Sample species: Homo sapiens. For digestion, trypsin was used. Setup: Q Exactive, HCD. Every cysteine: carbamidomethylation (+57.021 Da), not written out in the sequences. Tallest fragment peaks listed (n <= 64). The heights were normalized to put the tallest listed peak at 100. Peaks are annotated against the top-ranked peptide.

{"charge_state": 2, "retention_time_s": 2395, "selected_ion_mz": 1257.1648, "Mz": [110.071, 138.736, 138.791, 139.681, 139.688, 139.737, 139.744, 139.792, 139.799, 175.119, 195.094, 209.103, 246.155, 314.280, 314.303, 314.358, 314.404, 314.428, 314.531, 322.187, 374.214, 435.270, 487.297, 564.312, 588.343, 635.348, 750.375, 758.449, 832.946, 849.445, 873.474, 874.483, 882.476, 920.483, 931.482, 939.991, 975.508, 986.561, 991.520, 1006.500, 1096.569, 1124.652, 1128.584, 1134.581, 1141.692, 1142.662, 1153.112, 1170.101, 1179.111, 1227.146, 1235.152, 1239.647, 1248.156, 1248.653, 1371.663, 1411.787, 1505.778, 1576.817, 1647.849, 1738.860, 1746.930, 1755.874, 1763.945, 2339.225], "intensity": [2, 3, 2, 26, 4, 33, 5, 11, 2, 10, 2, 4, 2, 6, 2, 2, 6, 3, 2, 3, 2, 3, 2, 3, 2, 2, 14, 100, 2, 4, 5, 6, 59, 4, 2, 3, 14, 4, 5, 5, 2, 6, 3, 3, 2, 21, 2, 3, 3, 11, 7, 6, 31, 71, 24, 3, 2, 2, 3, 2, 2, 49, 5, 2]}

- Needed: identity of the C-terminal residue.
  The residue is arginine (R).

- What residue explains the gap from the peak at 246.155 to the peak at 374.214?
  The residue mass of glutamine (Q) is 128.059, which matches the gap of 128.059.

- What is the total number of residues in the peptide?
  Length: 23 residues.

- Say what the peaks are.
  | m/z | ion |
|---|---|
| 110.071 | Imm-H |
| 175.119 | y1 |
| 209.103 | b2 |
| 246.155 | y2 |
| 322.187 | b3 |
| 374.214 | y3 |
| 435.270 | b4 |
| 487.297 | y4 |
| 564.312 | b5 |
| 588.343 | y5 |
| 635.348 | b6 |
| 750.375 | b7 |
| 758.449 | y7 |
| 832.946 | y15(2+) |
| 849.445 | b8 |
| 873.474 | y8 |
| 882.476 | y16(2+) |
| 920.483 | b9 |
| 931.482 | y17-NH3(2+) |
| 939.991 | y17(2+) |
| 975.508 | y18(2+) |
| 986.561 | y9 |
| 991.520 | b10 |
| 1096.569 | y20(2+) |
| 1124.652 | y10-H2O |
| 1128.584 | b11 |
| 1134.581 | b21(2+) |
| 1142.662 | y10 |
| 1153.112 | y21(2+) |
| 1170.101 | b22(2+) |
| 1248.156 | prec-H2O(2+) |
| 1248.653 | prec-NH3(2+) |
| 1371.663 | b13 |
| 1505.778 | y13-NH3 |
| 1576.817 | y14-NH3 |
| 1647.849 | y15-NH3 |
| 1738.860 | b16-NH3 |
| 1746.930 | y16-NH3 |
| 1755.874 | b16 |
| 1763.945 | y16 |

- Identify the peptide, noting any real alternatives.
  HALLEADVAAHQDRIDGITIQAR
ID confidence: very high, 99%

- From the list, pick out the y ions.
  y1, y2, y3, y4, y5, y7, y8, y9, y10, y15, y16, y17, y18, y20 and y21.

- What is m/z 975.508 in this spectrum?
  Identity of m/z 975.508: y18(2+) - the last 18 residues (ADVAAHQDRIDGITIQAR), charge 2+.